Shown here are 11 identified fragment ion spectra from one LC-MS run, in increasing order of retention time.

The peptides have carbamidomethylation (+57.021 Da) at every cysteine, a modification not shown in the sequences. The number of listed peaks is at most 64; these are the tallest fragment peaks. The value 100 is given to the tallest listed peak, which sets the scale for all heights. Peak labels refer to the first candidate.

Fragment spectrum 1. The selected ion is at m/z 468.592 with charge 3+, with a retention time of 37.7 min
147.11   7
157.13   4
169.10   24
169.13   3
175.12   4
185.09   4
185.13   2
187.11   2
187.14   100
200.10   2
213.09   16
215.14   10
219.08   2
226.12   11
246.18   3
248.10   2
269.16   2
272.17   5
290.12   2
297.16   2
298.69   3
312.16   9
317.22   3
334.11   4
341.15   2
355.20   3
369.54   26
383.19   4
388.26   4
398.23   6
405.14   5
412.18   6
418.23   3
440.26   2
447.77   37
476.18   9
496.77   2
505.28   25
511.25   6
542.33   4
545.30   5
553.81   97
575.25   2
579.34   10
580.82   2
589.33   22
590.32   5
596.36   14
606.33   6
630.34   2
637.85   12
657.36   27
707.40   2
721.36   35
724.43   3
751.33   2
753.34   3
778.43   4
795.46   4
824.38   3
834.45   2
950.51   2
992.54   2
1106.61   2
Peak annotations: y1 +R 175.12, y2 +P 272.17, y5 +PAR 596.36, y5++ 298.69, y6 +Q 724.43, y7 +A 795.46, y7++ 398.23, y8++ +V 447.77, y9++ +D 505.28, y10 +P 1106.61, y10++ 553.81, y11++ +A 589.33, y12++ +P 637.85, b3 +GAP 226.12, b4 +A 297.16, y5-NH3 579.34, y6-NH3 707.40, y7-NH3 778.43, y9-NH3 992.54, y9-NH3++ 496.77, y10-NH3++ 545.30, y11-NH3++ 580.82, a4 269.16, AP internal 169.10, PD-CO internal 185.09, AQ internal 200.10, PD internal 213.09, PDV internal 312.16, APDV internal 383.19, PDVAQ internal 511.25
ID: GAPAPDVAQPARPR picked at isotope +1 (0.99)

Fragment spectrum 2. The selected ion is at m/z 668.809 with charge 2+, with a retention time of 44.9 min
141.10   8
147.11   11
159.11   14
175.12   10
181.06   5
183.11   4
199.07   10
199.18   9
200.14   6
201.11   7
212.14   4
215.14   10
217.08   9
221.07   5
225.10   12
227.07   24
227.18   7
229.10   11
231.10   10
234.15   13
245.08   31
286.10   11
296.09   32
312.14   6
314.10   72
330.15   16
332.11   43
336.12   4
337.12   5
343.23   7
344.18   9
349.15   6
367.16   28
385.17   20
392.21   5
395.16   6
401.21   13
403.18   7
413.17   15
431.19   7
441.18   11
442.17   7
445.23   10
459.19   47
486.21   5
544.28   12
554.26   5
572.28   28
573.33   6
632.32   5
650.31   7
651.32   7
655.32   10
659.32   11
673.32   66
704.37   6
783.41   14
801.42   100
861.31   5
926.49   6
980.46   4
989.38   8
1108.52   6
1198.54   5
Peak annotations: y1 +K 147.11, y2 +S 234.15, y10 1198.54, b2 +HS 225.10, b4 +NF 486.21, b7 +MED 861.31, b8 +Q 989.38
ID: HSNFMEDQISK picked at isotope +1 (0.85) / none of these (0.15)

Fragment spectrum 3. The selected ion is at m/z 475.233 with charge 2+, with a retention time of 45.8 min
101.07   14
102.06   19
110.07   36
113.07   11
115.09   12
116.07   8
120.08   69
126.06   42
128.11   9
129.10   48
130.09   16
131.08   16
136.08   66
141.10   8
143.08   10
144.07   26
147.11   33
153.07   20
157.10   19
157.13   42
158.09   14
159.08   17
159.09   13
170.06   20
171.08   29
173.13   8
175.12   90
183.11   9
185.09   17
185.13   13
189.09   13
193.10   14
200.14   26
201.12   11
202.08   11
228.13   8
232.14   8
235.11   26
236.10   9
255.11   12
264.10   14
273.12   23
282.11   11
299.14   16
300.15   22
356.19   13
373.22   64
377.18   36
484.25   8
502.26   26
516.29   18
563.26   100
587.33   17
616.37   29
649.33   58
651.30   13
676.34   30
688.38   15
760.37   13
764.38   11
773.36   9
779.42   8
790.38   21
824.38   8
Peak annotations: y1 +R 175.12, y3 +SD 377.18, y4 +W 563.26, y5 +I 676.34, y6 +N 790.38, b2 +AS 159.08, b3 +N 273.12, y1-NH3 158.09, y6-NH3 773.36, b3-H2O 255.11, a2 131.08, W immonium 159.09
ID: ASNIWSDR picked at isotope +1 (0.98)

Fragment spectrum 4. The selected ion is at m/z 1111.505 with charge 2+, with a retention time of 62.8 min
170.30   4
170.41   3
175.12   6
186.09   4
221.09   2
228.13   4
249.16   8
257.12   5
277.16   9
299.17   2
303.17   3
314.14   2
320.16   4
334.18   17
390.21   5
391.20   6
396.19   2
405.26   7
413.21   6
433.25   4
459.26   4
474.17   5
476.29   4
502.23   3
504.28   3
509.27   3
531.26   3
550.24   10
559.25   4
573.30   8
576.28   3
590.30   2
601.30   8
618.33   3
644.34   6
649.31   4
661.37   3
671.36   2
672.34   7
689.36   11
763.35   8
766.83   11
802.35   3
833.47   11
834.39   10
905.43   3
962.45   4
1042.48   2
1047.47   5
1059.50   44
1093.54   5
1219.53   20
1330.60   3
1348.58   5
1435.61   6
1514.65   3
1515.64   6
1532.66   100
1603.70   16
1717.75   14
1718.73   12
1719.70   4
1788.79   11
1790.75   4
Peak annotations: y1 +R 175.12, y2 +Q 303.17, y3 +S 390.21, y4 +C 550.24, y5 +V 649.31, y6 +N 763.35, y7 +A 834.39, y8 +A 905.43, y9 +G 962.45, y10 +P 1059.50, y11 +C 1219.53, y12 +E 1348.58, y13 +S 1435.61, y14 +P 1532.66, y14++ 766.83, y15 +A 1603.70, y15++ 802.35, y16 +N 1717.75, y17 +A 1788.79, b2 +LY 277.16, b3 +G 334.18, b4 +V 433.25, b5 +A 504.28, b6 +N 618.33, b7 +A 689.36, y10-NH3 1042.48, y14-H2O 1514.65, y14-NH3 1515.64, b6-NH3 601.30, b7-NH3 672.34, a2 249.16, a5 476.29, a7 661.37, AN internal 186.09, YG internal 221.09, GVA internal 228.13, ANA internal 257.12, PSE internal 314.14, YGV internal 320.16, YGVA internal 391.20, PSEC internal 474.17
ID: LYGVANAPSECPGAANVCSQR picked at isotope +1 (0.90)

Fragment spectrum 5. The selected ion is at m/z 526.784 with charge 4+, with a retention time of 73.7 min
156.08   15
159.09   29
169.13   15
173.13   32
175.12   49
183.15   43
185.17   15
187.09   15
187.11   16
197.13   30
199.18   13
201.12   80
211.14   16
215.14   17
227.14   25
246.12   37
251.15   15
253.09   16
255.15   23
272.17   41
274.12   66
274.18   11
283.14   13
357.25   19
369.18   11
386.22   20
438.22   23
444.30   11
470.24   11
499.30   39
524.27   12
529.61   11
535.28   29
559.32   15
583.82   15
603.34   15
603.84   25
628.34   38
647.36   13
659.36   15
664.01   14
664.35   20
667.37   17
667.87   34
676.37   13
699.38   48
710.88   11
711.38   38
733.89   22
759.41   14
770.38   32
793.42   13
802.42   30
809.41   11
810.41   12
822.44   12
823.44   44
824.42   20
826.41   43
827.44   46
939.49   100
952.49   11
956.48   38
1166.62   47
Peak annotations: y1 +R 175.12, y2 +P 272.17, y3 +N 386.22, y4 +L 499.30, y5 +E 628.34, y6 +A 699.38, y7 +Q 827.44, y8 +E 956.48, y10 +PI 1166.62, y10++ 583.82, y12++ +GK 676.37, y13++ +N[+0.9840] 733.89, y14++ +H 802.42, y17+++ +SWI 664.01, b2 +IS 201.12, y2-NH3 255.15, y7-NH3 810.41, y12-H2O++ 667.37, y14-H2O++ 793.42, a2 173.13, PI-CO internal 183.15, PI internal 211.14, SW-CO internal 246.12, IH internal 251.15, HN[+0.9840] internal 253.09, SW internal 274.12, SWIH internal 524.27, W immonium 159.09, y17+++ 13C 664.35, y12-H2O++ 13C 667.87
ID: ISWIHN[+0.9840]GKPIEQAELNPR picked at isotope +1 (0.90)

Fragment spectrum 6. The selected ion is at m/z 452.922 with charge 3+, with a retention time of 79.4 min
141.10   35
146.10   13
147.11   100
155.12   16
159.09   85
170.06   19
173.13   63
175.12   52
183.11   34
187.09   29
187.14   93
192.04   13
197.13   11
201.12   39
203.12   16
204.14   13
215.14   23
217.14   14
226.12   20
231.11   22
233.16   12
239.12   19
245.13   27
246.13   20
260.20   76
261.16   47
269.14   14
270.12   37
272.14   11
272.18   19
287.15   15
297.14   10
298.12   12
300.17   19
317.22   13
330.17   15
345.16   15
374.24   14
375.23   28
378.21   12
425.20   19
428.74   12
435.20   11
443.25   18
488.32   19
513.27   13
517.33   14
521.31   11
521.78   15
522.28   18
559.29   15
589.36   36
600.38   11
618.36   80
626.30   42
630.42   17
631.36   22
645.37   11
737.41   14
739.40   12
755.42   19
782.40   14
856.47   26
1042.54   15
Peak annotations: y1 +K 147.11, y2 +N 261.16, y3 +I 374.24, y4 +F 521.31, y5 +P 618.36, y6 +H 755.42, y6++ 378.21, y7 +T 856.47, y7++ 428.74, y8 +W 1042.54, y8++ 521.78, b2 +VT 201.12, y8-NH3++ 513.27, b2-H2O 183.11, a2 173.13, WTH internal 425.20, W immonium 159.09, y8++ 13C 522.28
ID: VTLWTHPFINK picked at isotope +1 (0.99)

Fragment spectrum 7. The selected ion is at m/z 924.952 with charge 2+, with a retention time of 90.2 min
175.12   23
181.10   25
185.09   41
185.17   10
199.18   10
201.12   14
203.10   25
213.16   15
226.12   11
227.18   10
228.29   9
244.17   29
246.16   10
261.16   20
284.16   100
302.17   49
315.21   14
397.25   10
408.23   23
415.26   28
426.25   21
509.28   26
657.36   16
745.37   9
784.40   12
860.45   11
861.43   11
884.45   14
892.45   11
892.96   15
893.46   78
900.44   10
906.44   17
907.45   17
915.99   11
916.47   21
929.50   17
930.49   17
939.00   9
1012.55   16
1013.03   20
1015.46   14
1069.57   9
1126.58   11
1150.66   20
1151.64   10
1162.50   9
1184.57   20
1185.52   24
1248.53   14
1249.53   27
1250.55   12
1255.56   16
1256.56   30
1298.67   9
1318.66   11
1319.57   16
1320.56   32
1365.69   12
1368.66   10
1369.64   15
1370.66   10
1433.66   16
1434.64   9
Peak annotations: y2 +NK 261.16, y3 +F 408.23, y4 +T 509.28, y6 +FQ 784.40, y10 1248.53, y11 +A 1319.57, b2 +TT 203.10, b3 +V 302.17, b4 +L 415.26, y11-CH4SO 1255.56, b2-H2O 185.09, b3-H2O 284.16, b4-H2O 397.25, y11-CH4SO 13C 1256.56, y11 13C 1320.56
ID: TTVLLASM[+15.9949]DDFQTFNK picked at isotope +2 (0.99)

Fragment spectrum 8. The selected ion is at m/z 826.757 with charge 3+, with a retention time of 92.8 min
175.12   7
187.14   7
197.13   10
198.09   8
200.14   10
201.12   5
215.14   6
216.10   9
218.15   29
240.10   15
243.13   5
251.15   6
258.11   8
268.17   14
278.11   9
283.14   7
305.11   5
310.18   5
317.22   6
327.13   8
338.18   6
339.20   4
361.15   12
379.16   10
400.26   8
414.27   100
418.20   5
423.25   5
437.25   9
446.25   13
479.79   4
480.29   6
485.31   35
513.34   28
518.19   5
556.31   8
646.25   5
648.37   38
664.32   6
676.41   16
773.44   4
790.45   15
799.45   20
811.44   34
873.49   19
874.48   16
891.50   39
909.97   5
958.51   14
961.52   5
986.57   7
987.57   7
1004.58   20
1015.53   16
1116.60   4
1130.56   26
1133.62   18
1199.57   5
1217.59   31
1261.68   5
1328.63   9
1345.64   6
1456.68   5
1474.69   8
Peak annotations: y2 +AK 218.15, y3 +V 317.22, y4 +P 414.27, y5 +A 485.31, y6 +Y 648.37, y7 +Y 811.44, y8 +F 958.51, y9 +G 1015.53, y10 +N[+0.9840] 1130.56, y11 +S 1217.59, y12 +Q 1345.64, y13 +E 1474.69, b2 +KA 200.14, b4 +SL 400.26, b5 +I 513.34, b6 +Y 676.41, b7 +N 790.45, b8 +T 891.50, b8++ 446.25, b9 +I 1004.58, b10 +E 1133.62, b11 +Q 1261.68, y2-NH3 201.12, y11-H2O 1199.57, y12-NH3 1328.63, y12-H2O++ 664.32, y13-H2O 1456.68, b8-H2O 873.49, b8-H2O++ 437.25, b9-H2O 986.57, b10-NH3 1116.60, TI-CO internal 187.14, PV internal 197.13, NT-H2O internal 198.09, TI internal 215.14, NT internal 216.10, EQ-H2O internal 240.10, IE internal 243.13, EQ internal 258.11, APV internal 268.17, YN internal 278.11, YY internal 327.13, APVA internal 339.20, YNT-H2O internal 361.15, YNT internal 379.16, b9-H2O 13C 987.57
ID: KASLIYNTIEQSN[+0.9840]GFYYAPVAK (0.99)

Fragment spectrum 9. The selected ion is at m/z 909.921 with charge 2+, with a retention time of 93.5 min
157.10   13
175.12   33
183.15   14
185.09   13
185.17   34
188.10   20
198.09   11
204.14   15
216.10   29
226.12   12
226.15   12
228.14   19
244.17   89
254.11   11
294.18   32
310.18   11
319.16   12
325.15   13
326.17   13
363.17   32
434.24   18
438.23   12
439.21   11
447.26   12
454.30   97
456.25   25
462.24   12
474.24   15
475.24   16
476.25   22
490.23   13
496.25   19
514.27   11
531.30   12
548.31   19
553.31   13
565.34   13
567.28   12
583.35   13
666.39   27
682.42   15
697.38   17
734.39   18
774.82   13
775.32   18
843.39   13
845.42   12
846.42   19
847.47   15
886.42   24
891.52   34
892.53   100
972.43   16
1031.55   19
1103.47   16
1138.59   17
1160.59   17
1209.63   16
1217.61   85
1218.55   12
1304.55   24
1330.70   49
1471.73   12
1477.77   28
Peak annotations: y2 +FK 294.18, y4 +SD 496.25, y5 +A 567.28, y7 +EF 843.39, y8 +E 972.43, y9 +M 1103.47, y11 +SN 1304.55, y13++ +PM[+15.9949] 774.82, b5 514.27, a2 185.17, y13++ 13C 775.32
ID: VIGPM[+15.9949]SNMEEFASDFK picked at isotope +1 (0.85) / none of these (0.15)

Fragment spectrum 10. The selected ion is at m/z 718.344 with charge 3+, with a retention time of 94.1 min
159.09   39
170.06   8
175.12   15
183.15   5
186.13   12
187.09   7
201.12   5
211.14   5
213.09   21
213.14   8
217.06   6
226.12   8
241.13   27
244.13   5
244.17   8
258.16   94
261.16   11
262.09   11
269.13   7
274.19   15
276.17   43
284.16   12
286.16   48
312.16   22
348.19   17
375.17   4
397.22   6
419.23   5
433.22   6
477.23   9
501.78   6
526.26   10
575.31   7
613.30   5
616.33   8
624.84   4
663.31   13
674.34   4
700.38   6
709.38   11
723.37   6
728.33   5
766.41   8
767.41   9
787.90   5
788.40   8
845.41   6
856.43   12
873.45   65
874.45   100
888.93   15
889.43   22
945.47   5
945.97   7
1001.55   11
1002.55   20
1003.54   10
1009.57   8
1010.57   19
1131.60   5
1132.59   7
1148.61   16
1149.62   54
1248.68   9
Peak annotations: y1 +R 175.12, y10++ 616.33, y12++ +VD 723.37, y13++ +E 787.90, y14++ +D 845.41, y15++ +S 888.93, y16++ +L 945.47, b2 +M[+15.9949]N 262.09, b3 +L 375.17, y13++ 13C 788.40, y15++ 13C 889.43, y16++ 13C 945.97
ID: M[+15.9949]NLSDEVDLEEFVARPDR picked at isotope +2 (0.90)

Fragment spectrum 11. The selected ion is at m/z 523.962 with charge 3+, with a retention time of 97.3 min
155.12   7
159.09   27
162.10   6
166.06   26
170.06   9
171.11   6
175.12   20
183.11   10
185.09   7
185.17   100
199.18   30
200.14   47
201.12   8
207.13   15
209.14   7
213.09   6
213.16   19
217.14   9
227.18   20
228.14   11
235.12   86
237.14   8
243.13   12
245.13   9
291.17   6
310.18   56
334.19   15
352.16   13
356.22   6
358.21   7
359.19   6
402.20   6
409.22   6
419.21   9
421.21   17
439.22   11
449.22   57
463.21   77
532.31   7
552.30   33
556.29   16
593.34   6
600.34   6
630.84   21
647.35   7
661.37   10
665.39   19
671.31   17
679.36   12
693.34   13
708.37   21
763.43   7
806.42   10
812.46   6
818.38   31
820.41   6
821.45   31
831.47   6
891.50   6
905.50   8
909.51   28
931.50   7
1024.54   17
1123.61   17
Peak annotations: y2 +YK 310.18, y3 +E 439.22, y4 +L 552.30, y5 +I 665.39, y6 +F 812.46, y7 +P 909.51, y8 +D 1024.54, y9 +V 1123.61, y10++ +H 630.84, y11++ +P 679.36, b2 +LV 213.16, b6 661.37, b8 +PF 905.50, y3-H2O 421.21, y7-H2O 891.50, a2 185.17, VPH internal 334.19, HVD internal 352.16, ILE internal 356.22, PFI internal 358.21, PHVD internal 449.22, PFILE internal 600.34, PHVDPF internal 693.34
ID: LVPHVDPFILEYK (0.99)

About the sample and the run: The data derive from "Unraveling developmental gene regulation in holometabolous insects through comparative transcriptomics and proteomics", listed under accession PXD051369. This one is from Bombyx mori. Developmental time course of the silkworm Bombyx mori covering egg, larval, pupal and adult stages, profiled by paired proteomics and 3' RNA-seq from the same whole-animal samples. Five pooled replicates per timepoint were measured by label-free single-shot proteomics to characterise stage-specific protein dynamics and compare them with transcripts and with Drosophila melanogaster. Recorded for this sample: material: whole animal; time: pupa, day 3 post-pupation; stage: pupa. The peptides result from digestion with trypsin. Acquired on Orbitrap Exploris 480 with HCD.